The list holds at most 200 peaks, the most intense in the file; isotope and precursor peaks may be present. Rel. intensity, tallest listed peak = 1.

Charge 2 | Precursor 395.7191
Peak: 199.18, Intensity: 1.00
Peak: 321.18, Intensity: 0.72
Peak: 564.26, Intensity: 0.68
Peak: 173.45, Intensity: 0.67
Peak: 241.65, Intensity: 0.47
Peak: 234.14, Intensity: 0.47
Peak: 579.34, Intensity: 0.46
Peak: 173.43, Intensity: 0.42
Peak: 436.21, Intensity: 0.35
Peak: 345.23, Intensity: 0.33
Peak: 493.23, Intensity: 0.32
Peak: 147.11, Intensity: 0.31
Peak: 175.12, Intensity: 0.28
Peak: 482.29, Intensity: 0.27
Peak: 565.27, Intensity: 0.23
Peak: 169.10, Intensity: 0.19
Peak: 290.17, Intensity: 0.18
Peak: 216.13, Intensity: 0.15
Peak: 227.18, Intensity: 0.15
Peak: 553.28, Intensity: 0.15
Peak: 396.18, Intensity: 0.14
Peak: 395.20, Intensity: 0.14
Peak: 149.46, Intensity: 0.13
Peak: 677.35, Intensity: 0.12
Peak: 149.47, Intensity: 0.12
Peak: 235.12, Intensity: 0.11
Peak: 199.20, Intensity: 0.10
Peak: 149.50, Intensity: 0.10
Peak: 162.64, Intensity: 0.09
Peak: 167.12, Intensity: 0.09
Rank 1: IIAGN[Deamidated]SSK
Confidence: 98%
Other candidates: none in contention
PTMs: deamidation on N5; Theoretical neutral mass: 789.4232 Da; Share of listed intensity explained: 51%; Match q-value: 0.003; Protein match: Ribose-phosphate pyrophosphokinase (prs, Q181B3); Position in protein: 10-17; Taxon: Clostridioides difficile; Residues the ladder does not order: none
Matched peaks: 147.11: y1; 234.14: y2; 321.18: y3; 436.21: y4; 493.23: y5; 564.26: y6; 677.35: y7; 227.18: b2; 216.13: y2-H2O; 199.18: a2; 565.27: y6 isotope

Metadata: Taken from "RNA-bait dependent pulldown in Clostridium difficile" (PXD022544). The sample was sourced from Clostridioides difficile 630. Digestion: trypsin. The instrument was Orbitrap Fusion, and the fragmentation method was HCD.